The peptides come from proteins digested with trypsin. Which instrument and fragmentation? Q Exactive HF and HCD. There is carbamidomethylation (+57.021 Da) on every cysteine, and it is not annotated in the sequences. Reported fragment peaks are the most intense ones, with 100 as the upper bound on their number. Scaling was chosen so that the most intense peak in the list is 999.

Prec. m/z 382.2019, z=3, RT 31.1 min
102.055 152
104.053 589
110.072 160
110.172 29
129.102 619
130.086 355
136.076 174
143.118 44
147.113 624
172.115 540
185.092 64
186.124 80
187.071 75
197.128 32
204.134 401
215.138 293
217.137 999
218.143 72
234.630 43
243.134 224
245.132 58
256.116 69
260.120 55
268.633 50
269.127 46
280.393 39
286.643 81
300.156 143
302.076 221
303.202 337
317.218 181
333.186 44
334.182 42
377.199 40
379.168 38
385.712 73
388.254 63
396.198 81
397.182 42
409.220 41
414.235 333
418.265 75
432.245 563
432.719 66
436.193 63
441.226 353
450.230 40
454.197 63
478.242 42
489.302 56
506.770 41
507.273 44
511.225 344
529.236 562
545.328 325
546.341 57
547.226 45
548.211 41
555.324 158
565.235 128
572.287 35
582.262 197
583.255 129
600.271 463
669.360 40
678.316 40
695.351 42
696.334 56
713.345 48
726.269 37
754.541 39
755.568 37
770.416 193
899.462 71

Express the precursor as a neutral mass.
First m/z − 1.00728, then × 3: 1143.584 Da.

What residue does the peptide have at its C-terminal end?
K, that is, lysine.

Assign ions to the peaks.
102.055 [a1] | 129.102 [y1-H2O] | 130.086 [y1-NH3] | 147.113 [y1] | 256.116 [b4-H2O 2+] | 269.127 [b2-NH3] | 300.156 [internal DAL] | 303.202 [y3] | 396.198 [b3-H2O] | 397.182 [b3-NH3] | 414.235 [y4-H2O] | 432.245 [y4] | 511.225 [b4-H2O] | 529.236 [b4] | 545.328 [y5] | 582.262 [b5-H2O] | 600.271 [b5] | 695.351 [b6-H2O] | 696.334 [b6-NH3]

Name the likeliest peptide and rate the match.
ERQDALEGVK
Posterior probability: 98%
Other candidates: none in contention